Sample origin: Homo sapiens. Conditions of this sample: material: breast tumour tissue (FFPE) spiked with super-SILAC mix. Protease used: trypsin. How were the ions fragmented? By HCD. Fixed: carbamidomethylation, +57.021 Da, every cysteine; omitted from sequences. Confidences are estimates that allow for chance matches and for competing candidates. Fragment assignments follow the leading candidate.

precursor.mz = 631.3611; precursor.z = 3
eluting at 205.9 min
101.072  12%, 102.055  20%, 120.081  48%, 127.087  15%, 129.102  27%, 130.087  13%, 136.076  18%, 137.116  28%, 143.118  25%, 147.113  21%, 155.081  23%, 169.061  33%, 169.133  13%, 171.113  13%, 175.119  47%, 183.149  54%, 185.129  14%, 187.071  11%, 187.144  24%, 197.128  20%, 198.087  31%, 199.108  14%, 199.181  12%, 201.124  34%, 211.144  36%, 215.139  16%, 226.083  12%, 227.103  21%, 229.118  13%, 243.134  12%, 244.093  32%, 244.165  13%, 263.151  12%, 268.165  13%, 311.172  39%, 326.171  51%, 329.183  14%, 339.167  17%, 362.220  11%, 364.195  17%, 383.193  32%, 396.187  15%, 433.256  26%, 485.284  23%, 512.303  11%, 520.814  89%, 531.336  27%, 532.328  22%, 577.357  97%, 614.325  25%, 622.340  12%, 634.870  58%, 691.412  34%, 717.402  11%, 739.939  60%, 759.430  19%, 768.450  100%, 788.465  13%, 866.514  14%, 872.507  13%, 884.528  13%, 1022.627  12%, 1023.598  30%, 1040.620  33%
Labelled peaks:
175.119 → y1 +R
531.336 → y4 +VTR
717.402 → y6 +AD
1040.620 → y9 +PLL
520.814 → y9++
577.357 → y10++ +I
634.870 → y11++ +N(+0.98)
691.412 → y12++ +L
739.939 → y13++ +P
768.450 → y14++ +G
187.071 → b2 +EG
244.093 → b3 +G
1023.598 → y9-NH3
512.303 → y9-NH3++
169.061 → b2-H2O
226.083 → b3-H2O
339.167 → b4-H2O
396.187 → b5-H2O
102.055 → a1
127.087 → internal GP-CO
143.118 → internal GL-CO
155.081 → internal GP
171.113 → internal GL
183.149 → internal PL-CO
185.129 → internal LA
201.124 → internal VT
211.144 → internal PL
229.118 → internal LN(+0.98)
268.165 → internal LGP
326.171 → internal PLN(+0.98)
383.193 → internal GPLN(+0.98)
Best match: EGGLGPLN(+0.98)IPLLADVTRR (confidence 99%)
Modifications: deamidation on N8; Elemental formula: C83H142N24O26; Intensity explained: 63%; Bonds covered: 11 of 17; Protein match: Peroxiredoxin-2 (PRDX2, P32119); Species: Homo sapiens